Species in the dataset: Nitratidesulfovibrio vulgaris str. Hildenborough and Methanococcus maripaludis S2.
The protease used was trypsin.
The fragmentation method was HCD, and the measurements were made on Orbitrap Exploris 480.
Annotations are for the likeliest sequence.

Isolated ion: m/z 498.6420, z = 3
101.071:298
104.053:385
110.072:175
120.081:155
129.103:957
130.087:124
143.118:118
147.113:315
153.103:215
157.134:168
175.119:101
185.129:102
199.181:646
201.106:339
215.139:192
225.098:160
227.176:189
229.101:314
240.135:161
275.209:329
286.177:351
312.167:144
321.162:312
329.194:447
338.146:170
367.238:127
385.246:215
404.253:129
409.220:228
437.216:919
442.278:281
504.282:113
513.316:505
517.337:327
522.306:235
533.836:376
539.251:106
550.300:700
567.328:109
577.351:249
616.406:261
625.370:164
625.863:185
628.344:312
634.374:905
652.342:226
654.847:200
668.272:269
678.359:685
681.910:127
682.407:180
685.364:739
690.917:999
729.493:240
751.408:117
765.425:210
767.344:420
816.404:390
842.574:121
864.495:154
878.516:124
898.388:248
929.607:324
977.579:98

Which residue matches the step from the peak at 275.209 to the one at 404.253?
They sit 129.044 apart, and that matches glutamate (E) (residue mass 129.043).

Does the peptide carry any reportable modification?
No.

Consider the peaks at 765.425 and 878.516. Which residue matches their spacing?
Spacing 113.091 -> leucine or isoleucine (L/I), residue mass 113.084.

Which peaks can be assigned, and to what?
147.113 y1, 275.209 y2, 404.253 y3, 517.337 y4, 616.406 y5, 729.493 y6, 842.574 y7, 929.607 y8, 533.836 y9²⁺, 577.351 y10²⁺, 634.374 y11²⁺, 690.917 y12²⁺, 227.176 b2, 652.342 b6, 765.425 b7, 878.516 b8, 977.579 b9, 129.103 y1-H2O, 130.087 y1-NH3, 625.370 y11-H2O²⁺, 625.863 y11-NH3²⁺, 681.910 y12-H2O²⁺, 682.407 y12-NH3²⁺, 199.181 a2, 110.072 Imm-H

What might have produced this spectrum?
ILNSHSLLVLEKK
ID confidence: very high, 99%

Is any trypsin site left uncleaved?
Yes; the enzyme missed 1, after K12.

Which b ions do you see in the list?
b2, b6, b7, b8 and b9.